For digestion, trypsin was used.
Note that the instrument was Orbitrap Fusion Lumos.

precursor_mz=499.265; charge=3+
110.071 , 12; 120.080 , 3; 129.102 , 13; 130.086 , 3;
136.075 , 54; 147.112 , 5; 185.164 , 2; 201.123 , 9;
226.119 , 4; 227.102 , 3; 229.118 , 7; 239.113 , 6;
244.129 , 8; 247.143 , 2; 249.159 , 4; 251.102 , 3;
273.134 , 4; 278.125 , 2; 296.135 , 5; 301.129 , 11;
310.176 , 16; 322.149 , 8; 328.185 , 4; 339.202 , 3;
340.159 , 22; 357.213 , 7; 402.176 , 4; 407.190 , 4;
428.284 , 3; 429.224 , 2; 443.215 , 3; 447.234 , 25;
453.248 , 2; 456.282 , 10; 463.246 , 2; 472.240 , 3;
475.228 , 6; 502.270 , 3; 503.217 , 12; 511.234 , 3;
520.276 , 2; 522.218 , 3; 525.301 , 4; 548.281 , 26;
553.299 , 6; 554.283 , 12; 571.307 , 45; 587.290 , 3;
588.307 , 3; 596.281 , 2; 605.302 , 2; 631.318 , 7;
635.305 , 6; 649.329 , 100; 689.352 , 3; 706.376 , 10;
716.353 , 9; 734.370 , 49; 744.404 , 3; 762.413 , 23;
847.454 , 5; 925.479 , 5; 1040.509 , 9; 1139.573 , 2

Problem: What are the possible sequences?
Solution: KDLVDYITTHYK
Certainty: confident, 99%

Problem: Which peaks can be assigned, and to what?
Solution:
imm(H) 110.071
y_1-H2O 129.102
y_1-NH3 130.086
imm(Y) 136.075
y_1 147.112
internal-DL-CO 201.123
b_2-H2O 226.119
b_2-NH3 227.102
internal-DL 229.118
internal-TH 239.113
b_2 244.129
internal-HY-CO 273.134
internal-HY 301.129
y_2 310.176
internal-TTH-H2O 322.149
internal-DLV 328.185
b_3-H2O 339.202
internal-TTH 340.159
b_3 357.213
internal-THY 402.176
a_4 428.284
y_3-H2O 429.224
internal-DLVD 443.215
y_3 447.234
internal-ITTH 453.248
b_4 456.282
y_7++ 463.246
y_4 548.281
b_5-H2O 553.299
b_5-NH3 554.283
b_5 571.307
y_5-H2O 631.318
y_5 649.329
a_6 706.376
b_6 734.370
y_6-H2O 744.404
y_6 762.413
b_7 847.454
y_7 925.479
y_8 1040.509
y_9 1139.573

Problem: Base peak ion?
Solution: Ion y_5 is the peak at m/z 649.329: the last 5 residues (TTHYK), charge 1+.

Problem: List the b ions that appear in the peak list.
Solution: b2, b3, b4, b5, b6 and b7.

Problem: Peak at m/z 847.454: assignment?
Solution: The peak at m/z 847.454 comes from b_7, that is, the first 7 residues (KDLVDYI), charge 1+.